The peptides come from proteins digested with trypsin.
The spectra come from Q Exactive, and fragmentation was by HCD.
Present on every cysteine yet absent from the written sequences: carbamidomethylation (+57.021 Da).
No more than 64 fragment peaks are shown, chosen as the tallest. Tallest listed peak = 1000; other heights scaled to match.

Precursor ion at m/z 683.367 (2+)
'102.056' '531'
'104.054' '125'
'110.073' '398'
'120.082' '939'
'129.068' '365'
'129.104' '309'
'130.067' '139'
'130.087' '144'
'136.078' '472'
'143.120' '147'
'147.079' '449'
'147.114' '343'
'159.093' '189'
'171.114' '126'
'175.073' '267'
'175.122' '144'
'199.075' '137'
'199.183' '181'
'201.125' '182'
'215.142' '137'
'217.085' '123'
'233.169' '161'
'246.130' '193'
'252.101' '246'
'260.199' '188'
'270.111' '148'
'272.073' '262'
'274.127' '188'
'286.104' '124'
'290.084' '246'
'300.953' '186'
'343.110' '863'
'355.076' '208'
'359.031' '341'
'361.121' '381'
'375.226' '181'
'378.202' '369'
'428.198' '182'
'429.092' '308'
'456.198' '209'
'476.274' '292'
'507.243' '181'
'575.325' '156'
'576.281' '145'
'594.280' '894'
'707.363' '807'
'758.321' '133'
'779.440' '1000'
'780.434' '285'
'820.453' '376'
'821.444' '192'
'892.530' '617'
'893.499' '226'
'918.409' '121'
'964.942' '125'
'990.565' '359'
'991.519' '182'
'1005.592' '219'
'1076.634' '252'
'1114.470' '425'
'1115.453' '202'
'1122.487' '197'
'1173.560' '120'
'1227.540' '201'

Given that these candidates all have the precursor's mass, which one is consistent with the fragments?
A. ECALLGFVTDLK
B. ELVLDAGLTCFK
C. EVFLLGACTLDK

The answer is A. Matched b and y fragment ions: 10 for A, 1 for B and 3 for C.

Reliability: high
Fragment assignments:
102.056 → a1
120.082 → Imm-F
129.104 → y1-H2O
130.087 → y1-NH3
147.114 → y1
260.199 → y2
272.073 → b2-H2O
290.084 → b2
343.110 → b3-H2O
361.121 → b3
375.226 → y3
456.198 → b4-H2O
476.274 → y4
779.440 → y7
892.530 → y8
1005.592 → y9
1076.634 → y10